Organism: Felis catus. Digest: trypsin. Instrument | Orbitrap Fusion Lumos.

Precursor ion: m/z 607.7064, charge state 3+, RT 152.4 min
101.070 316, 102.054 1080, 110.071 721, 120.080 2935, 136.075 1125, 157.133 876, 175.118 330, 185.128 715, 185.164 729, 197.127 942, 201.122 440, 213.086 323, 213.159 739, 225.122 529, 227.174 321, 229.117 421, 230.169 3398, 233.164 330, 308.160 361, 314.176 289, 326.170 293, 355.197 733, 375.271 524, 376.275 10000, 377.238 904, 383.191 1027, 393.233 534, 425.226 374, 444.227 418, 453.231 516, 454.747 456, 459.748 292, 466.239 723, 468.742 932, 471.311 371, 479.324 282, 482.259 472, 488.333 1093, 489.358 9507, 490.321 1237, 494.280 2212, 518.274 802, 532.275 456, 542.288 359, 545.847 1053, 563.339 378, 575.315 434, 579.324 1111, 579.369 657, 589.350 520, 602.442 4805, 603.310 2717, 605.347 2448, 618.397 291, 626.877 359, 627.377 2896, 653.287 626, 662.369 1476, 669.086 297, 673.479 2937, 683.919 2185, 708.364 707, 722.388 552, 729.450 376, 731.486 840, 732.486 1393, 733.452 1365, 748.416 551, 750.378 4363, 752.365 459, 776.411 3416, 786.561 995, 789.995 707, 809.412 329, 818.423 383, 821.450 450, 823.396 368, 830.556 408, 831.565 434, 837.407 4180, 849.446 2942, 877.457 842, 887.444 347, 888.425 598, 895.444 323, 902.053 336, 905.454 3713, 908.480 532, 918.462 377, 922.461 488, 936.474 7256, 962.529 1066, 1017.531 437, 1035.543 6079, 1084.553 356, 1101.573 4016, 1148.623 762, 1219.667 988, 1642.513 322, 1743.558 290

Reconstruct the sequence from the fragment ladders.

With a charge of 3+, the precursor at m/z 607.7064 amounts to 1820.097 Da as a neutral molecule.

Start at 19.018 (water plus a proton) and follow the y series from the C-terminus:
y1 376.275: +357.257 = K(+229.16)
y2 489.358: +113.083 = L/I
y3 602.442: +113.084 = L/I
y4 673.479: +71.037 = A
y5 786.561: +113.082 = L/I
From: last y ion; to: whole peptide (MH+); difference: 1034.54 = an open gap

b series, read from the N-terminus, beginning at a proton (1.007):
b2 185.128: +184.121 = a gap consistent with A + L/I
b ion 466.239: +281.111 = an open gap
b ion 579.324: +113.085 = L/I
b ion 708.364: +129.040 = E
b ion 837.407: +129.043 = E
b ion 936.474: +99.067 = V
b ion 1035.543: +99.069 = V
b ion 1148.623: +113.080 = L/I
b ion 1219.667: +71.044 = A
From the last b ion to the whole peptide (MH+ - H2O): 583.43 = an open gap

Sequence with mass gaps: [184.121][281.111]LEEVVLALLK[TMT6plex]. L is written for L/I.

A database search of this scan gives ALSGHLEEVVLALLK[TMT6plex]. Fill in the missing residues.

- AL: calculated 184.121, observed 184.121
- SGH: calculated 281.112, observed 281.111
Whole peptide: calculated 1820.097 Da, measured 1820.097.

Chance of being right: 99%
Peaks accounted for:
- 376.28: y1
- 489.36: y2
- 936.47: b9
- 1035.54: b10
- 602.44: y3
- 837.41: b8
- 230.17: tag ion
- 673.48: y4
- 579.32: b6
- 102.05: Imm-E
- 786.56: y5
- 1219.67: b12
- 468.74: b9(2+)
- 157.13: a2
- 518.27: b10(2+)
- 1148.62: b11
- 213.16: int. VL
- 185.16: int. VL-CO
- 466.24: b5
- 110.07: Imm-H
- 185.13: b2
- 708.36: b7
- 908.48: a9
- 201.12: int. LS
- 1017.53: b10-H2O
- 229.12: int. EV
- 918.46: b9-H2O
- 809.41: a8
- 227.17: int. LL